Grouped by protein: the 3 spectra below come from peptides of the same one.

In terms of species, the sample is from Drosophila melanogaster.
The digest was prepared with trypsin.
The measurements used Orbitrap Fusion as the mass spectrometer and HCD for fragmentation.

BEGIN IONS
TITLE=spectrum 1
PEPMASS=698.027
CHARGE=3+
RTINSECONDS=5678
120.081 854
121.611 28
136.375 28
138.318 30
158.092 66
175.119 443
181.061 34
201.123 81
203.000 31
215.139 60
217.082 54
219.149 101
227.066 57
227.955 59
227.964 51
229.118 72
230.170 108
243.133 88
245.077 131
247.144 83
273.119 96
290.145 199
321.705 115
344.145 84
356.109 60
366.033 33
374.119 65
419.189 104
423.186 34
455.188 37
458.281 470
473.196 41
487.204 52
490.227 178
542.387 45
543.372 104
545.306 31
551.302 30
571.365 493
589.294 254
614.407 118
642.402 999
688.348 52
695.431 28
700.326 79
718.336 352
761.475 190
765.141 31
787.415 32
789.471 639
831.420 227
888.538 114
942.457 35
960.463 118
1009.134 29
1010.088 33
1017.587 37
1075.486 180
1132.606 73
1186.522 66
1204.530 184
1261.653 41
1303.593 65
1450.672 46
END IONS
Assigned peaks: 175.119: y1+, 290.145: y2+, 419.189: y3+, 490.227: y4+, 589.294: y5+, 718.336: y6+, 831.420: y7+, 960.463: y8+, 1075.486: y9+, 1204.530: y10+, 1303.593: y11+, 1450.672: y12+, 458.281: b1+, 571.365: b2+, 642.402: b3+, 321.705: b3++, 789.471: b4+, 888.538: b5+, 1017.587: b6+, 1132.606: b7+, 1261.653: b8+, 158.092: y1-NH3+, 273.119: y2-NH3+, 473.196: y4-NH3+, 700.326: y6-H2O+, 942.457: y8-H2O+, 1186.522: y10-H2O+, 543.372: a2+, 614.407: a3+, 761.475: a4+, 201.123: int VE-CO, 215.139: int EL-CO, 217.082: int ED-CO, 219.149: int FV-CO, 227.066: int ED-H2O, 229.118: int VE, 243.133: int EL, 245.077: int ED, 247.144: int FV, 344.145: int VED, 356.109: int EDE-H2O, 374.119: int EDE, 487.204: int EDEL, 120.081: imm. F, 230.170: whole tag
Peptide: (tmt)-K(succ)LAFVEDELEVAEDR
Match confidence: probable, 90%

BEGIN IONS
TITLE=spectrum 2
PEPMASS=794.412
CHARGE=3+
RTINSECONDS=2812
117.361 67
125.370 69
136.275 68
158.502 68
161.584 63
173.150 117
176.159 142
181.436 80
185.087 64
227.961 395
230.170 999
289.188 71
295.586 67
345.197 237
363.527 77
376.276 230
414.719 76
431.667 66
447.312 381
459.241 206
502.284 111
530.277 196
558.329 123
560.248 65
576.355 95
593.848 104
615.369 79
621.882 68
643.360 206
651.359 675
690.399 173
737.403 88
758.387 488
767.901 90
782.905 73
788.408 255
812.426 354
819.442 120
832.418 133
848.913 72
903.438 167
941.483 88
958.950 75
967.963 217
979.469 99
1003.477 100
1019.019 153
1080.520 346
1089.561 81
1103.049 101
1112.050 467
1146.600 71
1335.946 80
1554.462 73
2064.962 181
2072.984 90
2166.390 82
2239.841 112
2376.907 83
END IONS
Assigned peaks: 376.276: y1+, 447.312: y2+, 576.355: y3+, 690.399: y4+, 819.442: y5+, 979.469: y6+, 1080.520: y7+, 812.426: y10++, 1019.019: y14++, 345.197: b1+, 459.241: b2+, 530.277: b3+, 643.360: b4+, 758.387: b5+, 558.329: b6++, 593.848: b7++, 651.359: b8++, 903.438: b12++, 967.963: b13++, 1003.477: b14++, 958.950: b13-H2O++, 502.284: a3+, 615.369: a4+, 788.408: precursor-H2O+++, 230.170: whole tag
Peptide: (tmt)-DNAIDK(tmt)ADTC(cam)ENQ(deam)AK(tmt)
Match confidence: secure, 99%

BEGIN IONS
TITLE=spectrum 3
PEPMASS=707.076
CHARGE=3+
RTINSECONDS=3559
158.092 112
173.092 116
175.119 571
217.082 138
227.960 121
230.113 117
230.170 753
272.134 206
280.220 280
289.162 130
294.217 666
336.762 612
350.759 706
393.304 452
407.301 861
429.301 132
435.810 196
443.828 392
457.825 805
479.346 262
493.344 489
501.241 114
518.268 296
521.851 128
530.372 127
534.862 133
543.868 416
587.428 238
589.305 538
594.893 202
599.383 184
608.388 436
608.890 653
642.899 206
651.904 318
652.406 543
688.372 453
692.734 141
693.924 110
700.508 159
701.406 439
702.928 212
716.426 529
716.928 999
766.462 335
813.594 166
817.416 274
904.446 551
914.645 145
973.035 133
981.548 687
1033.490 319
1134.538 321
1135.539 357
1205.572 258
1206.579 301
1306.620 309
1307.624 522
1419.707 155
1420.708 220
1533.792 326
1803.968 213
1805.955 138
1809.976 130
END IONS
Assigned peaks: 175.119: y1+, 289.162: y2+, 518.268: y4+, 589.305: y5+, 688.372: y6+, 817.416: y7+, 904.446: y8+, 1033.490: y9+, 1134.538: y10+, 1205.572: y11+, 1306.620: y12+, 1419.707: y13+, 587.428: b1+, 294.217: b1++, 700.508: b2+, 350.759: b2++, 813.594: b3+, 407.301: b3++, 914.645: b4+, 457.825: b4++, 493.344: b5++, 543.868: b6++, 608.388: b7++, 651.904: b8++, 716.426: b9++, 158.092: y1-NH3+, 272.134: y2-NH3+, 501.241: y4-NH3+, 534.862: b6-H2O++, 599.383: b7-H2O++, 642.899: b8-H2O++, 701.406: precursor-NH3+++, 173.092: int TA, 217.082: int ES, 230.113: int TQ, 230.170: whole tag, 608.890: b7++ 13C, 1135.539: y10+ 13C, 1206.579: y11+ 13C, 1420.708: y13+ 13C
Peptide: (tmt)-K(tmt)LLTATESEVATQNR
Match confidence: secure, 99%

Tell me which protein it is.
Tropomyosin-2 (Tm2, P09491).

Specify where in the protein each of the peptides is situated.
DNAIDKADTCENQAK (16-30), KLLTATESEVATQNR (76-90), KLAFVEDELEVAEDR (168-182).

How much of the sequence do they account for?
Together they cover 45 out of 284 residues (16%).